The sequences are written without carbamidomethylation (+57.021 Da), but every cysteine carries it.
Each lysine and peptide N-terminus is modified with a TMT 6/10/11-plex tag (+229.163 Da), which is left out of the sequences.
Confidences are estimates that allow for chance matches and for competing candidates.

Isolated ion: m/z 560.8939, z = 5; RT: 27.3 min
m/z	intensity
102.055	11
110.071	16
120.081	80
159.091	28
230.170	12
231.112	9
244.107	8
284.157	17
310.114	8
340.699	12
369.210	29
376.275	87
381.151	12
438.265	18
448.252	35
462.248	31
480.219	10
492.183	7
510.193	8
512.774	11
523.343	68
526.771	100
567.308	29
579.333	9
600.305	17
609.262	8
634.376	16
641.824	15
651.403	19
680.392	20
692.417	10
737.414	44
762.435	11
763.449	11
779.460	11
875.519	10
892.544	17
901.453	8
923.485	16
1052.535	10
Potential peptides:
- AHELGWEFTEADGHVLQQFK, probability 0.99
Calculated monoisotopic mass: 2799.4386 Da
Precursor error: -2.0 ppm
Intensity explained: 86%
Bonds covered: 12 of 19
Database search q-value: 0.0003
Measured neutral mass: 2799.433 Da
Annotation:
102.055	11	imm E
110.071	16	imm H
120.081	80	imm F
159.091	28	imm W
230.170	12	whole tag
231.112	9	n/a
244.107	8	GW internal
284.157	17	b3++
310.114	8	DGH internal
340.699	12	b4++
369.210	29	b5++
376.275	87	y1
381.151	12	ADGH internal
438.265	18	b2
448.252	35	n/a
462.248	31	b6++
480.219	10	n/a
492.183	7	n/a
510.193	8	n/a
512.774	11	n/a
523.343	68	y2
526.771	100	b7++
567.308	29	b3
579.333	9	n/a
600.305	17	b8++
609.262	8	n/a
634.376	16	y3-NH3
641.824	15	b9-H2O++
651.403	19	y3
680.392	20	b4
692.417	10	n/a
737.414	44	b5
762.435	11	y4-NH3
763.449	11	n/a
779.460	11	y4
875.519	10	y5-NH3
892.544	17	y5
901.453	8	n/a
923.485	16	b6
1052.535	10	b7

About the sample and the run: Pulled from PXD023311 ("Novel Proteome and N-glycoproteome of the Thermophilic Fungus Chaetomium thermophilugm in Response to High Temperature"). Sample origin: Thermochaetoides thermophila. Experimental condition: strain: CGMCC 3.17990; material: mycelium; medium: CCM medium; time: 3 days growth; temperature: 30, 50 and 55 °C mixed in one TMT set; fraction: 18. Digestion of the proteins employed trypsin. Instrument: Q Exactive Plus, HCD.